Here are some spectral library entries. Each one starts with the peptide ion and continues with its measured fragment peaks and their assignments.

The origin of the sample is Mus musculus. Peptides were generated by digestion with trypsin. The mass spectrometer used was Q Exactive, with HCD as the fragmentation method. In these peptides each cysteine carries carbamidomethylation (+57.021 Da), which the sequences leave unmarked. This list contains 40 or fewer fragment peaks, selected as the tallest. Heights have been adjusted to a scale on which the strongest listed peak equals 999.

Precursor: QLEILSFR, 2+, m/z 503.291
70.0657 / 163, 72.0814 / 163, 83.0611 / 40, 84.0448 / 99 [imm. E-H2O], 84.0812 / 63, 86.0969 / 999 [imm. L/I], 91.7836 / 94, 101.0714 / 60 [a1]
102.0552 / 194 [imm. E], 104.0532 / 62, 110.0714 / 55, 120.0808 / 224 [imm. F], 129.0658 / 36, 129.1022 / 63, 136.0755 / 59, 147.1123 / 37
158.0924 / 69 [y1-NH3], 175.1192 / 167 [y1], 177.1022 / 40, 185.1645 / 112, 196.1444 / 313, 197.1286 / 271, 201.1221 / 51 [int(LS)], 214.1552 / 240 [a2]
224.1388 / 153 [b2-H2O], 225.1229 / 135 [b2-NH3], 242.1489 / 64 [b2], 243.1334 / 61 [int(LE)], 282.6614 / 36, 322.1864 / 86 [y2], 353.1812 / 64 [b3-H2O], 354.1634 / 142 [b3-NH3]
409.2182 / 299 [y3], 466.2644 / 39 [b4-H2O], 494.2853 / 457 [p-H2O++], 522.3019 / 445 [y4], 635.3903 / 205 [y5], 747.4142 / 59, 764.4279 / 391 [y6], 794.4064 / 66
Confidence in the match: confident, 99%